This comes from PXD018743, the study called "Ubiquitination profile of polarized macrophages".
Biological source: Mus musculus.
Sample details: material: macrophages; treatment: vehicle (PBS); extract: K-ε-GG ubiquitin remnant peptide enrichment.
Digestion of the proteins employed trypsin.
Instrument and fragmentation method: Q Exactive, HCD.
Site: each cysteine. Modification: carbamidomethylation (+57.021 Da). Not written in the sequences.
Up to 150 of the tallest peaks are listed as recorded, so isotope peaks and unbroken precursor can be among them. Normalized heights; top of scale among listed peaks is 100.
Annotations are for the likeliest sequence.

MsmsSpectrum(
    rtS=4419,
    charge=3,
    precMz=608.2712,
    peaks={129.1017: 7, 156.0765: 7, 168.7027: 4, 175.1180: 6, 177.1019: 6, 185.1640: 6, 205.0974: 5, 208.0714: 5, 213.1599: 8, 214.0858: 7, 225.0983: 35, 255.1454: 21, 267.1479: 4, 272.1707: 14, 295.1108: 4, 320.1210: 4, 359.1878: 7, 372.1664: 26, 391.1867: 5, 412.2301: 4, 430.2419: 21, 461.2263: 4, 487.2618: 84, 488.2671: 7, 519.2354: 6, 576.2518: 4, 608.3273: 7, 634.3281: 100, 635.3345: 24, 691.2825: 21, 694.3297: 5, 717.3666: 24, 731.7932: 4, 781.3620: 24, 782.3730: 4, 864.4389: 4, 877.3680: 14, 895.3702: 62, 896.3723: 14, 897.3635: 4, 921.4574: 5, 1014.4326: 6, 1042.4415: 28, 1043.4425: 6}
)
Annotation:
  175.12 y1
  272.17 y2
  430.24 y4
  487.26 y5
  634.33 y6
  781.36 y7
  391.19 y7++
  225.10 b2
  372.17 b3
  519.24 b4
  576.25 b5
  691.28 b6
  895.37 b8
  1042.44 b9
  255.15 y2-NH3
  412.23 y4-H2O
  717.37 y7-CH4SO
  359.19 y7-CH4SO++
  864.44 y8-CH4SO
  921.46 y9-CH4SO
  877.37 b8-H2O
  177.10 int FG-CO
  205.10 int FG
  295.11 int FM[Oxidation]
  320.12 int FGD
  488.27 y5 isotope
  635.33 y6 isotope
  896.37 b8 isotope
  1043.44 b9 isotope
Interpretation: SHFFGDFGFM[Oxidation]FGGTPR 99%
Formula: C86H111N21O22S
Monoisotopic mass: 1821.7933 Da
Error: -0.9 ppm
Intensity explained: 88%
Bonds covered: 12 of 15
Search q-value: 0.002
From protein: DnaJ homolog subfamily B member 11 (Dnajb11, Q99KV1)
Protein's organism: Mus musculus
Observed mass: 1821.792 Da
Cleavage: one end was not made by the enzyme